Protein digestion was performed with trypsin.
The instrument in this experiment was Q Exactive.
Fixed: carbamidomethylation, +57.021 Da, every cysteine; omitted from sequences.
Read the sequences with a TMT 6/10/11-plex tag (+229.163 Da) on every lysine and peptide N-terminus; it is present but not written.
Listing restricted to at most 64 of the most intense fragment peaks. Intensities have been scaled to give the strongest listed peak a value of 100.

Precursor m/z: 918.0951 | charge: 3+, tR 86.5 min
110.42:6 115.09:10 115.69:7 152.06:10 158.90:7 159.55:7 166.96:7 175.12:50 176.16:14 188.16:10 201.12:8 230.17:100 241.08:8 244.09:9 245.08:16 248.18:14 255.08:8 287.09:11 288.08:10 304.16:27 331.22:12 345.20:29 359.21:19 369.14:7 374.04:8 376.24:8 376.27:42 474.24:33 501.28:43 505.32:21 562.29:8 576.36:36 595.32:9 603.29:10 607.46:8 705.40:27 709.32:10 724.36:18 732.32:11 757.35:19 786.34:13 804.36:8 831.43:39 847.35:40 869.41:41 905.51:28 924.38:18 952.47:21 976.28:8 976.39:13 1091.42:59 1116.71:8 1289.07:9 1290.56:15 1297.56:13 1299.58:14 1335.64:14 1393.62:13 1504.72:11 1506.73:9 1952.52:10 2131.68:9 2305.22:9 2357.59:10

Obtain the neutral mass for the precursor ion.
(m/z − 1.00728) × 3 = 2751.263 Da.

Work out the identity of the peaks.
tag ion	230.17
b7+	1091.42
y1+	376.27
b5+	847.35
y13++	831.43
y3+	576.36
b2+	474.24
y6+	905.51
y4+	705.40
y2+	505.32
b1+	359.21
b14++	924.38
y10+	1335.64
b6+	976.39
a1+	331.22
b4+	732.32
b10++	709.32
b3+	603.29

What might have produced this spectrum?
EDEEDEDLGRGEEDSLEAEK (99%)

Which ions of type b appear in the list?
b1, b2, b3, b4, b5, b6, b7, b10 and b14.

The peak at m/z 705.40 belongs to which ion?
mz=705.40; ion=y4+; description=the last 4 residues (EAEK), charge 1+

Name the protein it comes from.
Protein jagged-2 (JAG2, Q9Y219), residues 1176 to 1195.

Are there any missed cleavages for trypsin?
It contains 1, located after R10.